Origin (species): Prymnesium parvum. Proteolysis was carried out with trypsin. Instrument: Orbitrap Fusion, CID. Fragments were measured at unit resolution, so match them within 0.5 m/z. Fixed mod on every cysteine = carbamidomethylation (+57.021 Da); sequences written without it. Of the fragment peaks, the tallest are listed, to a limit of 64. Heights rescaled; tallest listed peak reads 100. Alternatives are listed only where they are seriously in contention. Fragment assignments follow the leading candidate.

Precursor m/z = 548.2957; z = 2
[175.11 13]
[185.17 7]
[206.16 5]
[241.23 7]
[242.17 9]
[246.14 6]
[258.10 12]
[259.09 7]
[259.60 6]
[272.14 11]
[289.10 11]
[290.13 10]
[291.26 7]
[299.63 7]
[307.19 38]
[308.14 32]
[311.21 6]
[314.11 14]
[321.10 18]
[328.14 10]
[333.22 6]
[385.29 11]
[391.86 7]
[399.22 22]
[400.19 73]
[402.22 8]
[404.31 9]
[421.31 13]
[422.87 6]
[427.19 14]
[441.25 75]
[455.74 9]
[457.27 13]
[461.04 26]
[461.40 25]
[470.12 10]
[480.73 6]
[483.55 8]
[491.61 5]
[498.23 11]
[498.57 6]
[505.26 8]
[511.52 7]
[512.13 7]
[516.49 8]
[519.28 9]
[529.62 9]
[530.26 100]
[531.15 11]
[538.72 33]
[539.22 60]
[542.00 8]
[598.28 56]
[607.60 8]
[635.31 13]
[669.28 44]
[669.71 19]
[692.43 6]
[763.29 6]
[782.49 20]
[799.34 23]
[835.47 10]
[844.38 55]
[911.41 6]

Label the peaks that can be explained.
| m/z | ion |
|---|---|
| 175.11 | y1 |
| 333.22 | y3 |
| 404.31 | y4 |
| 598.28 | y6 |
| 299.63 | y6++ |
| 669.28 | y7 |
| 782.49 | y8 |
| 391.86 | y8++ |
| 441.25 | y9++ |
| 314.11 | b3 |
| 427.19 | b4 |
| 498.23 | b5 |
| 635.31 | b6 |
| 692.43 | b7 |
| 763.29 | b8 |
| 399.22 | a4 |
| 461.40 | b10++ or y5 |
| 539.22 | precursor-H2O++ |

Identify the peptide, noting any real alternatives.
* VDVLAHGATGR, 99%

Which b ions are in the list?
b3, b4, b5, b6, b7 and b8.

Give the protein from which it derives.
argininosuccinate synthase (AB1Y20_014531, A0AB34IC99), residues 116 to 126.